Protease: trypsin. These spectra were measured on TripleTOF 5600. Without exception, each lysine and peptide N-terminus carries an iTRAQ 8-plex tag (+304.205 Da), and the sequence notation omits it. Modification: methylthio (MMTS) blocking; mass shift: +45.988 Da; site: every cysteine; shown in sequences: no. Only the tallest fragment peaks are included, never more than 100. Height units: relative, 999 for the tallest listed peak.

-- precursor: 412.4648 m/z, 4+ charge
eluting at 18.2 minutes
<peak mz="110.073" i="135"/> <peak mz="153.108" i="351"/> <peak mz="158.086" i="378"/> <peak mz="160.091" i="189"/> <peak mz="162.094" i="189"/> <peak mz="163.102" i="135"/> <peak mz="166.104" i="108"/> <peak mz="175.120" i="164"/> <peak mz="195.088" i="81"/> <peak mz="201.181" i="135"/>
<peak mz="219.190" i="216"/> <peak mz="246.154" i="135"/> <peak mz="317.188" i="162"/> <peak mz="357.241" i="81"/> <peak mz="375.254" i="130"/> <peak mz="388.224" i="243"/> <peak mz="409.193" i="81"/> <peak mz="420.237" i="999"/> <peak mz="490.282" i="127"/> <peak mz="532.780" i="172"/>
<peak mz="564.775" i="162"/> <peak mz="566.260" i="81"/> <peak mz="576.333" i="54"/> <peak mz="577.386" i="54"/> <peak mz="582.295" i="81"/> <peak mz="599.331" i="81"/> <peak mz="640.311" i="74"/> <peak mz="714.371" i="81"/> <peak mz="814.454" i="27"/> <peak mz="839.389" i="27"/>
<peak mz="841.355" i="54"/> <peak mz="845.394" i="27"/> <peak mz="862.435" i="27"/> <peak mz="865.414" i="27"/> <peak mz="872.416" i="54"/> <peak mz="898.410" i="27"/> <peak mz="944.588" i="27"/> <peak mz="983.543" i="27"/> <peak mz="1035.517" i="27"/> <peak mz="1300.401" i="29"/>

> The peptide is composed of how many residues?
Residues: 12.

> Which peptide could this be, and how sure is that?
DVGHRDQM[Oxidation]AAAR
How sure: near certain, 99%

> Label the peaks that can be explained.
y(1) 175.120; y(2) 246.154; y(3) 317.188; y(4) 388.224; y(10) 2+ 564.775; b(1) 420.237; b(3) 576.333; int HRD 409.193; immonium H 110.073

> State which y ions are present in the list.
y1, y2, y3, y4 and y10.

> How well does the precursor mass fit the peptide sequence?
Using the theoretical m/z of 412.4638, one obtains an error of +2.4 ppm.